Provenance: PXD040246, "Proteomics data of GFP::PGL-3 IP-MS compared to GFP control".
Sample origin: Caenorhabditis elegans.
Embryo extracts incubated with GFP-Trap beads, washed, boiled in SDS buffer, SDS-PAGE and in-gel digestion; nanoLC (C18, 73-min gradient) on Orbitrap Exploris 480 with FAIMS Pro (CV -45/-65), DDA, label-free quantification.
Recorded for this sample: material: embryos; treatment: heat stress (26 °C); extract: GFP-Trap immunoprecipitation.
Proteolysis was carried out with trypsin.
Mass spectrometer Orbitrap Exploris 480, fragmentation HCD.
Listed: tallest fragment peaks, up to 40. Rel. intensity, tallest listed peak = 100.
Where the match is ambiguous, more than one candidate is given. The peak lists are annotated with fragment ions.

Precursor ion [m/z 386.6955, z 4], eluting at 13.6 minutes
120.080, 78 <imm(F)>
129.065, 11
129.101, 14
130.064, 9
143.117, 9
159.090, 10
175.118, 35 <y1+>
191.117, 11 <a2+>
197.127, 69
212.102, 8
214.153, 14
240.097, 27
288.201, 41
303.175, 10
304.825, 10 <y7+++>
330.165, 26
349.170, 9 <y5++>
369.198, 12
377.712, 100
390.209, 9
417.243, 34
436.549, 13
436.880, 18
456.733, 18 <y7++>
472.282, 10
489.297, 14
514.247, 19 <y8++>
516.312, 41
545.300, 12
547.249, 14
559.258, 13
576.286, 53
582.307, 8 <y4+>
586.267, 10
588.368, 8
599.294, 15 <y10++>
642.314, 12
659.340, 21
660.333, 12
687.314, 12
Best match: FAQGLDSKDH[Carbamidomethyl]VNR (likely, 65%); another sequence or form (unlikely, 35%)
Neutral mass: 1542.753 Da